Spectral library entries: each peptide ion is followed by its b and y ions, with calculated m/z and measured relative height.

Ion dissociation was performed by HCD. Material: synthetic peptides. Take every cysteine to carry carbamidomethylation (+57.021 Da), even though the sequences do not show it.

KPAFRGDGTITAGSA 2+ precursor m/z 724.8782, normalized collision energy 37
177.087 -> 100 (y2+)
226.155 -> 19 (b2+)
234.108 -> 47 (y3+)
297.192 -> 8 (b3+)
305.146 -> 8 (y4+)
406.193 -> 11 (y5+)
465.743 -> 46 (b9++)
522.285 -> 50 (b10++)
572.809 -> 73 (b11++)
600.362 -> 12 (b5+)
608.328 -> 35 (b12++)
636.838 -> 32 (b13++)
680.354 -> 13 (b14++)
772.410 -> 47 (b7+)
930.479 -> 44 (b9+)
1005.496 -> 9 (y11+)
1043.563 -> 50 (b10+)
1144.611 -> 59 (b11+)
1152.564 -> 13 (y12+)
1215.648 -> 18 (b12+)
1223.601 -> 33 (y13+)
1272.670 -> 30 (b13+)
1320.654 -> 97 (y14+)

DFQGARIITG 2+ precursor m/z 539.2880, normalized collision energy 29
177.087 -> 63 (y2+)
263.103 -> 26 (b2+)
290.171 -> 3 (y3+)
338.164 -> 15 (b6++)
391.161 -> 9 (b3+)
394.706 -> 5 (b7++)
408.240 -> 9 (y8++)
448.183 -> 3 (b4+)
451.248 -> 2 (b8++)
501.772 -> 4 (b9++)
559.356 -> 8 (y5+)
630.393 -> 9 (y6+)
675.321 -> 14 (b6+)
687.415 -> 100 (y7+)
788.405 -> 32 (b7+)
815.473 -> 46 (y8+)
901.489 -> 43 (b8+)

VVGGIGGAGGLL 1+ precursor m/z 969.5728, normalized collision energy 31
199.144 -> 28 (b2+)
245.186 -> 30 (y2+)
256.166 -> 13 (b3+)
313.187 -> 89 (b4+)
359.229 -> 15 (y4+)
426.271 -> 33 (b5+)
483.293 -> 20 (b6+)
487.287 -> 39 (y6+)
540.314 -> 28 (b7+)
544.309 -> 100 (y7+)
611.351 -> 74 (b8+)
657.393 -> 26 (y8+)
668.373 -> 22 (b9+)
714.414 -> 22 (y9+)
725.394 -> 78 (b10+)
771.436 -> 61 (y10+)
838.478 -> 57 (b11+)

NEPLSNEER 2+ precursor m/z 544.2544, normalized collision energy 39
175.119 -> 18 (y1+)
244.093 -> 16 (b2+)
304.162 -> 19 (y2+)
422.712 -> 13 (y7++)
547.247 -> 13 (y4+)
634.279 -> 76 (y5+)
747.363 -> 47 (y6+)
844.416 -> 100 (y7+)

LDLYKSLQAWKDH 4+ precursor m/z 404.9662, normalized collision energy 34
156.077 -> 100 (y1+)
200.103 -> 2 (y3++)
229.118 -> 36 (b2+)
271.104 -> 64 (y2+)
293.143 -> 10 (y4++)
328.661 -> 4 (y5++)
342.202 -> 4 (b3+)
392.690 -> 3 (y6++)
399.199 -> 49 (y3+)
425.888 -> 3 (y10+++)
449.233 -> 3 (y7++)
463.582 -> 3 (y11+++)
492.749 -> 9 (y8++)
556.796 -> 22 (y9++)
585.278 -> 39 (y4+)
638.328 -> 16 (y10++)
656.315 -> 41 (y5+)
720.393 -> 6 (b6+)
784.374 -> 10 (y6+)
897.458 -> 7 (y7+)
984.490 -> 23 (y8+)

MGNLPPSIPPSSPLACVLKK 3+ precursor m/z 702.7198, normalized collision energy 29
147.113 -> 2 (y1+)
189.069 -> 3 (b2+)
275.208 -> 3 (y2+)
303.112 -> 47 (b3+)
388.292 -> 1 (y3+)
416.196 -> 10 (b4+)
464.786 -> 3 (y8++)
508.302 -> 1 (y9++)
513.249 -> 2 (b5+)
600.344 -> 2 (y11++)
648.871 -> 41 (y12++)
697.334 -> 3 (b7+)
705.413 -> 2 (y13++)
718.428 -> 2 (y6+)
797.455 -> 10 (y15++)
810.418 -> 6 (b8+)
845.982 -> 100 (y16++)
928.565 -> 4 (y8+)
1015.597 -> 1 (y9+)
1102.629 -> 2 (y10+)
1199.682 -> 4 (y11+)
1296.734 -> 19 (y12+)

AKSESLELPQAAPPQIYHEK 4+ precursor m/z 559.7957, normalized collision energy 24
200.139 -> 2 (b2+)
373.190 -> 4 (b7++)
429.732 -> 3 (b8++)
460.242 -> 100 (y12+++)
497.937 -> 7 (y13+++)
503.246 -> 1 (b5+)
506.267 -> 20 (y8++)
541.785 -> 5 (y9++)
542.288 -> 5 (b10++)
576.278 -> 5 (y4+)
577.304 -> 6 (y10++)
577.806 -> 6 (b11++)
613.325 -> 1 (b12++)
616.330 -> 4 (b6+)
641.333 -> 5 (y11++)
689.362 -> 6 (y5+)
689.859 -> 55 (y12++)
745.373 -> 31 (b7+)
858.457 -> 25 (b8+)
914.473 -> 2 (y7+)
1011.526 -> 9 (y8+)
1082.563 -> 1 (y9+)
1153.600 -> 2 (y10+)
1154.605 -> 1 (b11+)

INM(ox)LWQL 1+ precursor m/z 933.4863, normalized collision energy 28
228.134 -> 10 (b2+)
260.160 -> 11 (y2+)
375.170 -> 100 (b3+)
446.240 -> 12 (y3+)
488.254 -> 38 (b4+)
674.333 -> 38 (b5+)
802.392 -> 14 (b6+)

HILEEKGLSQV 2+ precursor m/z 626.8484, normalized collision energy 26
246.145 -> 8 (y2+)
251.150 -> 100 (b2+)
333.177 -> 9 (y3+)
364.234 -> 10 (b3+)
460.764 -> 2 (b8++)
493.277 -> 9 (b4+)
503.282 -> 3 (y5+)
504.280 -> 3 (b9++)
558.319 -> 1 (y10++)
568.309 -> 23 (b10++)
622.320 -> 8 (b5+)
631.377 -> 7 (y6+)
750.414 -> 6 (b6+)
760.420 -> 9 (y7+)
807.436 -> 3 (b7+)
889.463 -> 13 (y8+)
920.520 -> 12 (b8+)
1002.547 -> 96 (y9+)
1007.552 -> 8 (b9+)
1115.631 -> 18 (y10+)

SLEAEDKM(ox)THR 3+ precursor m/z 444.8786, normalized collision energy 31
175.119 -> 71 (y1+)
201.123 -> 60 (b2+)
207.116 -> 10 (y3++)
312.178 -> 23 (y2+)
330.166 -> 4 (b3+)
344.682 -> 30 (y5++)
387.187 -> 3 (b7++)
402.195 -> 31 (y6++)
413.226 -> 41 (y3+)
466.716 -> 23 (y7++)
502.235 -> 70 (y8++)
560.261 -> 26 (y4+)
566.756 -> 100 (y9++)
623.298 -> 11 (y10++)
688.356 -> 23 (y5+)
803.383 -> 26 (y6+)
932.425 -> 13 (y7+)

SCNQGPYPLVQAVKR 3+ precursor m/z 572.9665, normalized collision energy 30
175.119 -> 17 (y1+)
248.070 -> 66 (b2+)
303.214 -> 4 (y2+)
350.727 -> 2 (y6++)
362.113 -> 9 (b3+)
402.282 -> 4 (y3+)
407.269 -> 2 (y7++)
455.795 -> 95 (y8++)
473.319 -> 16 (y4+)
490.171 -> 13 (b4+)
537.327 -> 10 (y9++)
547.193 -> 8 (b5+)
585.853 -> 34 (y10++)
601.378 -> 37 (y5+)
614.364 -> 100 (y11++)
678.393 -> 13 (y12++)
700.446 -> 26 (y6+)
735.415 -> 60 (y13++)
807.309 -> 4 (b7+)
813.531 -> 13 (y7+)
910.583 -> 72 (y8+)
1073.647 -> 6 (y9+)
1170.699 -> 12 (y10+)
1227.721 -> 8 (y11+)